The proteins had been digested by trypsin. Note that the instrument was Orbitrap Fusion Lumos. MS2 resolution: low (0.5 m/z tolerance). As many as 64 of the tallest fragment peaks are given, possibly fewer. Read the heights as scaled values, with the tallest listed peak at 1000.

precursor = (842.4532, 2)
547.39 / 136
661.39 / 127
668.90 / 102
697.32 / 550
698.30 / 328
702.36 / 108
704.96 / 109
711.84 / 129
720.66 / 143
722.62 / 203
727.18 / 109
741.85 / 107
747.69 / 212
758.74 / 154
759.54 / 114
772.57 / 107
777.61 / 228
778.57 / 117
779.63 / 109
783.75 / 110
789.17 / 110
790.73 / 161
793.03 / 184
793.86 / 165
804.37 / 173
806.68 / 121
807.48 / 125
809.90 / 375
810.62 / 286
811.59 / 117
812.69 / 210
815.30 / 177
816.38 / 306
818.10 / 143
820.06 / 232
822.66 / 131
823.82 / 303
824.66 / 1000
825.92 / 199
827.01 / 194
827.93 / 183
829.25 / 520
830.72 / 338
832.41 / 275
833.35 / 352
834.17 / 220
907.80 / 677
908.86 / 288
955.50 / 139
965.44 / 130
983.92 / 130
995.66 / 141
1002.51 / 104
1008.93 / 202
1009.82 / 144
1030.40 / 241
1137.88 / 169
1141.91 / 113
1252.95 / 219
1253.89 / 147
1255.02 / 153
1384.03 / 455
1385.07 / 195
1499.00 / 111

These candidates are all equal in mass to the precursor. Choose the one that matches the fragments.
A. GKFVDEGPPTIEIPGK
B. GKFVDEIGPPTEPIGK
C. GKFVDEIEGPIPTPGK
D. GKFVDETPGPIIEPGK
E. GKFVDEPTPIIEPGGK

The answer is D. b and y ions with a match: 8 for A, 8 for B, 7 for C, 11 for D and 6 for E.

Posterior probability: 0.99
Marked peaks: 907.80 y9 | 1384.03 b13 | 833.35 precursor-H2O^2 | 908.86 y9 iso1 | 810.62 y8 | 777.61 b7 | 1252.95 y12 | 1008.93 y10 | 1385.07 b13 iso1 | 1137.88 y11 | 1255.02 b12 | 1253.89 y12 iso1 | 1009.82 y10 iso1 | 547.39 b5 | 811.59 y8 iso1 | 778.57 b7 iso1 | 1141.91 b11 | 1499.00 y14